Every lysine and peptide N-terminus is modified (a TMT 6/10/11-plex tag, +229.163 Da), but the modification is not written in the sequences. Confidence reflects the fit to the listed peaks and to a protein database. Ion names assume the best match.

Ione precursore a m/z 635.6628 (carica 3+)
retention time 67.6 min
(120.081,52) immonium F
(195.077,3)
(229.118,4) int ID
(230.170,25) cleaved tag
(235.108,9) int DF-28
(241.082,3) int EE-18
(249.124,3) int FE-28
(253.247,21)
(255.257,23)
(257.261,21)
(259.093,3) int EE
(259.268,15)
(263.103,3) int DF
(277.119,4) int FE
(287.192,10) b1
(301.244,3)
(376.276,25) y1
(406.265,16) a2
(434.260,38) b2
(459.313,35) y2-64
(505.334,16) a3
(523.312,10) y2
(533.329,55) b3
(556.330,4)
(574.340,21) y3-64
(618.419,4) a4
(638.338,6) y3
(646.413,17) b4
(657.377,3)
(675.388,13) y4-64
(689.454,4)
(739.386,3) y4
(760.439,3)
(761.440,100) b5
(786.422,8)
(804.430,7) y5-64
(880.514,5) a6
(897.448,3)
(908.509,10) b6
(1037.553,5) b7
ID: GFVIDFEETDM(ox)K (prob. 0.99)
Mods: oxidation on M11; Calculated monoisotopic mass: 1903.9643 Da; Backbone bonds with an ion: 11 of 11; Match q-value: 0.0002; From protein: Oil body-associated protein 2A (KIW84_015179, A0A9D5BQ22); Protein's organism: Pisum sativum; Observed mass: 1903.967 Da

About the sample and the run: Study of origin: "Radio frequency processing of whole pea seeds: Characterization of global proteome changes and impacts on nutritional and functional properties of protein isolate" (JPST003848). Organism of origin: Lathyrus oleraceus subsp. oleraceus. Sample conditions: material: seed protein isolate. Proteins were subjected to digestion with trypsin. Acquired on Q Exactive.